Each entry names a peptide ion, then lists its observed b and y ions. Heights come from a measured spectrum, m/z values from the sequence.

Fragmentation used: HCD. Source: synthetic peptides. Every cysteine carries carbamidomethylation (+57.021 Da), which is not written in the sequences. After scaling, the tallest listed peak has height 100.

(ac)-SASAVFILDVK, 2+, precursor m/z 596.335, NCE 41
(147.113 54) y1+
(201.087 13) b2+
(246.181 100) y2+
(288.119 30) b3+
(359.156 44) b4+
(361.208 60) y3+
(458.225 35) b5+
(474.292 55) y4+
(587.376 34) y5+
(734.445 64) y6+
(833.513 32) y7+
(904.550 16) y8+
(991.582 9) y9+

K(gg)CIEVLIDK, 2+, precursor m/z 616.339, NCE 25
(147.113 28) y1+
(262.140 100) y2+
(372.689 3) b5++
(375.224 50) y3+
(403.176 39) b2+
(429.231 4) b6++
(488.308 47) y4+
(516.260 35) b3+
(587.376 26) y5+
(645.302 22) b4+
(716.419 55) y6+
(744.371 52) b5+
(829.503 94) y7+
(857.455 61) b6+
(970.539 77) b7+
(989.534 45) y8+
(1085.566 34) b8+

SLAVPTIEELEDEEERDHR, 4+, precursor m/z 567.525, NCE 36
(175.119 28) y1+
(201.123 37) b2+
(272.160 38) b3+
(312.178 100) y2+
(356.678 2) y5++
(371.229 16) b4+
(421.199 2) y6++
(485.720 12) y7++
(486.215 3) y11+++
(543.234 15) y8++
(569.329 3) b6+
(607.755 23) y9++
(632.957 2) y15+++
(664.297 19) y10++
(728.819 17) y11++
(793.340 27) y12++
(849.882 16) y13++
(900.406 11) y14++
(948.932 9) y15++
(1585.672 3) y12+

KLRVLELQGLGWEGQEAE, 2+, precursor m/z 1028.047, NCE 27
(148.060 9) y1+
(219.098 5) y2+
(242.186 2) b2+
(348.140 8) y3+
(398.287 7) b3+
(476.199 7) y4+
(497.356 7) b4+
(533.220 14) y5+
(575.869 1) b10++
(604.380 4) b11++
(610.440 21) b5+
(662.263 19) y6+
(697.419 6) b12++
(739.482 33) b6+
(761.941 29) b13++
(790.451 11) b14++
(848.342 12) y7+
(852.567 32) b7+
(854.481 56) b15++
(905.364 19) y8+
(919.002 100) b16++
(954.521 92) b17++
(964.000 5) y17++
(980.625 52) b8+
(1018.448 6) y9+
(1037.647 14) b9+
(1075.469 17) y10+
(1150.731 46) b10+
(1203.528 4) y11+
(1207.752 15) b11+
(1316.612 5) y12+
(1393.831 12) b12+
(1522.874 6) b13+

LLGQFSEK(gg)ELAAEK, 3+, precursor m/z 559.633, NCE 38
(147.113 65) y1+
(227.175 49) b2+
(276.155 46) y2+
(284.197 6) b3+
(347.193 75) y3+
(412.255 5) b4+
(418.230 100) y4+
(451.751 8) y7++
(531.314 73) y5+
(559.324 5) b5+
(559.788 9) y9++
(633.322 14) y10++
(660.356 82) y6+
(697.352 5) y11++
(725.862 6) y12++
(902.494 41) y7+
(1031.537 30) y8+
(1118.569 69) y9+
(1265.637 40) y10+

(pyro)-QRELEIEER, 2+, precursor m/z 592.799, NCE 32
(175.119 100) y1+
(268.140 46) b2+
(304.162 87) y2+
(397.183 13) b3+
(433.204 32) y3+
(510.267 8) b4+
(546.288 60) y4+
(639.310 55) b5+
(675.331 43) y5+
(752.394 33) b6+
(788.415 28) y6+
(881.436 76) b7+
(917.457 43) y7+
(1010.479 56) b8+

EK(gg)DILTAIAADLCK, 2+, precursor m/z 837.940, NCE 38
(147.113 25) y1+
(307.143 100) y2+
(372.188 30) b2+
(420.228 53) y3+
(487.215 26) b3+
(535.254 47) y4+
(600.299 9) b4+
(606.292 46) y5+
(677.329 80) y6+
(790.413 30) y7+
(861.450 36) y8+
(885.468 12) b7+
(962.498 57) y9+
(1075.582 53) y10+
(1188.666 13) y11+
(1303.693 16) y12+

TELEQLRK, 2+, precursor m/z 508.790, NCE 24
(147.113 33) y1+
(231.098 81) b2+
(303.214 11) y2+
(344.182 21) b3+
(393.745 77) y6++
(416.298 10) y3+
(458.267 20) y7++
(473.224 10) b4+
(544.357 27) y4+
(673.399 46) y5+
(786.483 100) y6+
(870.468 17) b7+

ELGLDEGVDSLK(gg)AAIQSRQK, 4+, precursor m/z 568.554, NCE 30
(147.113 3) y1+
(216.140 5) y3++
(243.134 6) b2+
(300.155 3) b3+
(323.685 3) y5++
(380.227 4) y6++
(381.891 2) y9+++
(415.746 3) y7++
(419.586 2) y10+++
(431.272 3) y3+
(448.597 6) y11+++
(451.264 13) y8++
(486.939 6) y12+++
(518.305 7) y4+
(519.962 4) y13+++
(538.969 14) y14+++
(572.333 21) y9++
(581.983 3) y15+++
(620.325 31) y16+++
(628.875 11) y10++
(646.363 16) y5+
(658.020 3) y17+++
(672.391 28) y11++
(677.027 7) y18+++
(714.330 2) b7+
(729.905 100) y12++
(759.447 11) y6+
(779.439 21) y13++
(807.950 95) y14++
(830.484 8) y7+
(872.471 22) y15++
(901.521 10) y8+
(920.968 4) b17++
(929.984 43) y16++

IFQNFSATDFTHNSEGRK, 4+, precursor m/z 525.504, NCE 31
(147.113 13) y1+
(261.160 17) b2+
(359.181 3) y9+++
(360.235 11) y3+
(389.218 14) b3+
(414.210 22) y7++
(431.206 6) y11+++
(454.885 2) y12+++
(464.733 22) y8++
(489.278 5) y4+
(503.261 38) b4+
(538.268 52) y9++
(576.310 15) y5+
(595.781 61) y10++
(646.305 100) y11++
(650.330 17) b5+
(651.634 2) b17+++
(681.823 89) y12++
(690.353 24) y6+
(725.339 64) y13++
(737.362 5) b6+
(798.874 11) y14++
(808.399 3) b7+
(827.412 14) y7+
(855.895 12) y15++
(928.460 8) y8+
(1075.528 4) y9+